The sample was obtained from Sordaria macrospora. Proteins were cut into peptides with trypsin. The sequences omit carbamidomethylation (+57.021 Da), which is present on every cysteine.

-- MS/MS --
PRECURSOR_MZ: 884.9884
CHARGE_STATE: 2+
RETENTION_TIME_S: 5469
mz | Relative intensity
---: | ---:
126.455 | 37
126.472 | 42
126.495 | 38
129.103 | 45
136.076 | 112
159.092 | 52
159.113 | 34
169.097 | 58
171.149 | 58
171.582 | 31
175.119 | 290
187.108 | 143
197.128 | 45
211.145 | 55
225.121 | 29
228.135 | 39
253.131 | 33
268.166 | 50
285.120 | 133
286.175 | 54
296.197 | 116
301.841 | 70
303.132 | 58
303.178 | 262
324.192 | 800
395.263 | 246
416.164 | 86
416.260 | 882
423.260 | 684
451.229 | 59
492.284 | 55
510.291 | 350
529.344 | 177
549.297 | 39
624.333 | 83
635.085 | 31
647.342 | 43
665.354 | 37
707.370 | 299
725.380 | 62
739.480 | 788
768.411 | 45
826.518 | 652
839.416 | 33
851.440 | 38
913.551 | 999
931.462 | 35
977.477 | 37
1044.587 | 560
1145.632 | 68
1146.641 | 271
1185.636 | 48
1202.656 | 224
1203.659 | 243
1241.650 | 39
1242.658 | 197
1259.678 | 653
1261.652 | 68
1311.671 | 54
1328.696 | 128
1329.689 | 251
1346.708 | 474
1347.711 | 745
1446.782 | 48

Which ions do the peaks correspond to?
159.11	VS-28 internal
169.10	VS-18 internal
175.12	y1
187.11	VS internal
197.13	a2
211.15	PL internal
225.12	b2
268.17	VVS-18 internal
286.18	VVS internal
296.20	a3
303.13	SGGT internal
303.18	y2
324.19	b3
395.26	a4
416.26	y3
423.26	b4
492.28	b5-18
510.29	b5
529.34	y4
549.30	b6-18
624.33	b7
707.37	b8-18
725.38	b8
739.48	y6
826.52	y7
913.55	y8
1044.59	y9
1145.63	y10
1185.64	y11-17
1202.66	y11
1203.66	y11 13C
1242.66	y12-17
1259.68	y12
1328.70	y13-18
1329.69	y13-17
1346.71	y13
1347.71	y13 13C

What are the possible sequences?
- (pyro)-QIVVSGGTMSSPLILQR (confidence 0.99)

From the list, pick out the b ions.
b2, b3, b4, b5, b7 and b8.

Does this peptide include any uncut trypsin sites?
No missed cleavages.

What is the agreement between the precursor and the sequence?
Against the calculated m/z of 884.9849, the error is +3.9 ppm.